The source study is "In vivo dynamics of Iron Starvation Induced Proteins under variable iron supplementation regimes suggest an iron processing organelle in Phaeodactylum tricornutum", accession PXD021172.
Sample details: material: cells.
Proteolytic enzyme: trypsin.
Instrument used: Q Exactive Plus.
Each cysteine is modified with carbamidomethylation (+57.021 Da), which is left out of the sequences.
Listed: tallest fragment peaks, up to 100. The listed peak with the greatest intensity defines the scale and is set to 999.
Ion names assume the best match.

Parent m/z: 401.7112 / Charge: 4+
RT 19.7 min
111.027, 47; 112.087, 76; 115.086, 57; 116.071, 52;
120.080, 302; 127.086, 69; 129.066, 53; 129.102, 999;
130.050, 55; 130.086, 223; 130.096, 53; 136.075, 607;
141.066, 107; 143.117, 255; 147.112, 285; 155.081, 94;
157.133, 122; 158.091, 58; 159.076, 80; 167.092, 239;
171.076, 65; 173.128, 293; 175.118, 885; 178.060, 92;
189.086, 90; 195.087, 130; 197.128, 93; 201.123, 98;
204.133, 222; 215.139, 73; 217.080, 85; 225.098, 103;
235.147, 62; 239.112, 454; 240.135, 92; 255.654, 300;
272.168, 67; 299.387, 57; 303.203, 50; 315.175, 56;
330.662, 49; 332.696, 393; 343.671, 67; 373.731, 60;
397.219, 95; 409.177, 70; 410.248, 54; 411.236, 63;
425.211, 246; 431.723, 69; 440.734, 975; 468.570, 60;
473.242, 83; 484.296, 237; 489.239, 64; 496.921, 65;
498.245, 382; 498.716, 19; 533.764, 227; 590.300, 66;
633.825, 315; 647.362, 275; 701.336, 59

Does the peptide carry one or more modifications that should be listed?
None.

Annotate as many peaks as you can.
175.118 (y1); 332.696 (y5(2+)); 397.219 (y6(2+)); 440.734 (y7(2+)); 498.245 (y8(2+)); 533.764 (y9(2+)); 590.300 (y10(2+)); 633.825 (y11(2+)); 468.570 (y12(3+)); 201.123 (b2); 425.211 (b4); 158.091 (y1-NH3); 484.296 (y4-NH3); 647.362 (y5-NH3); 431.723 (y7-H2O(2+)); 489.239 (y8-H2O(2+)); 173.128 (a2); 189.086 (internal-SE-CO); 217.080 (internal-SE); 225.098 (internal-HS); 239.112 (internal-TH); 112.087 (imm(R-NH3)); 136.075 (imm(Y))

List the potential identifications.
VTHSIADSEYGIRR (prob. 99%)

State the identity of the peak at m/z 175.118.
m/z 175.118 = y1; the last residue (R), charge 1+.